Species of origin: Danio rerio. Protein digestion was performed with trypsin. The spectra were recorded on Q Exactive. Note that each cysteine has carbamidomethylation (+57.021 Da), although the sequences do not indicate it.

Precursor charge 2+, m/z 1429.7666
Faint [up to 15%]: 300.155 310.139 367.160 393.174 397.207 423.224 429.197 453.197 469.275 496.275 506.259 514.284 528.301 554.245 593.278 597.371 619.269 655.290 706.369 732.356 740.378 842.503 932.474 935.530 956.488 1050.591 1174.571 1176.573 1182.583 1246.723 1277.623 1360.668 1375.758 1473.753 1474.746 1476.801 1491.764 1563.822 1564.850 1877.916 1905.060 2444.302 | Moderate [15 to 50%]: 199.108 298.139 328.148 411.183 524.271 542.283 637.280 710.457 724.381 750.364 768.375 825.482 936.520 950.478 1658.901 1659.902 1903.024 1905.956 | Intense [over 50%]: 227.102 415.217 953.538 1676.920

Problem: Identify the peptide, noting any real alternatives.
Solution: KLQQVLDQPPVETSLPEPETTIPEAV
Reliability: very likely
Close rivals: -

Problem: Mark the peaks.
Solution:
mz,ion
199.108,int PE-CO
227.102,int PE
298.139,int PEA
300.155,y3-H2O
310.139,int PET-H2O
328.148,int PET
397.207,y4-H2O
415.217,y4
423.224,int PPVE
429.197,int PETT
453.197,int PEPE
469.275,int LQQV
524.271,int PPVET
528.301,y5
542.283,int PETTI
554.245,int PEPET
597.371,b5
655.290,int PEPETT
710.457,b6
825.482,b7
935.530,b8-H2O
936.520,b8-NH3
953.538,b8
956.488,y9
1050.591,b9
1182.583,y11
1246.723,b11
1375.758,b12
1476.801,b13
1563.822,b14
1658.901,b15-H2O
1659.902,b15-NH3
1676.920,b15
1903.024,b17
1905.956,y18
2444.302,b22

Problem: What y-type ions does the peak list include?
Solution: y4, y5, y9, y11 and y18.

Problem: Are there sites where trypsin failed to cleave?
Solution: The number of missed sites is 1: after K1.